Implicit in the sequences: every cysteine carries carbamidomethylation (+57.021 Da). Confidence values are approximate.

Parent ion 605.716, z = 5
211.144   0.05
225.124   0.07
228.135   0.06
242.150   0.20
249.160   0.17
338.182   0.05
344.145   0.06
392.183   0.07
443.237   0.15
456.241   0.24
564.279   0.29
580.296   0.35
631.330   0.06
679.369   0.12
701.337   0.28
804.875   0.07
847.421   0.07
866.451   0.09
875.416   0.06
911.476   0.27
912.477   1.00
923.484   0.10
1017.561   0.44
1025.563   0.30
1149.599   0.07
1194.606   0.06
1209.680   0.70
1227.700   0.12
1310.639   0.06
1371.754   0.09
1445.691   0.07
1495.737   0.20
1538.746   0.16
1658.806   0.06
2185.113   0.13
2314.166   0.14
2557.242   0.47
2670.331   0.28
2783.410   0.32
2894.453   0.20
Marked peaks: 443.237 [y5], 580.296 [y6], 679.369 [y7], 1017.561 [y10], 1227.700 [y12], 1371.754 [y14], 2185.113 [y22], 2314.166 [y23], 2557.242 [y25], 2670.331 [y26], 2783.410 [y27], 242.150 [b2], 2894.453 [y28-NH3], 225.124 [b2-NH3], 211.144 [int PL], 228.135 [int LN]
Possible sequences:
1. IQILNEESSKESTGHGSPLPQLVHGGPGR - 90%
Mods: none
Matched intensity: 41%
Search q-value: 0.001

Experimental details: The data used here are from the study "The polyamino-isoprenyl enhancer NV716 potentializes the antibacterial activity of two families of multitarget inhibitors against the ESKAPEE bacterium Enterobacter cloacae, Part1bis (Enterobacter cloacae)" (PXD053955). organism=Enterobacter cloacae. Conditions of this sample: strain: ATCC 23355; material: cell lysate; extract: streptavidin enrichment of click-labelled proteins. Digestion protease: trypsin. Spectra were acquired on Q Exactive Plus. The software merged each recognised isotope cluster into one peak at charge 1.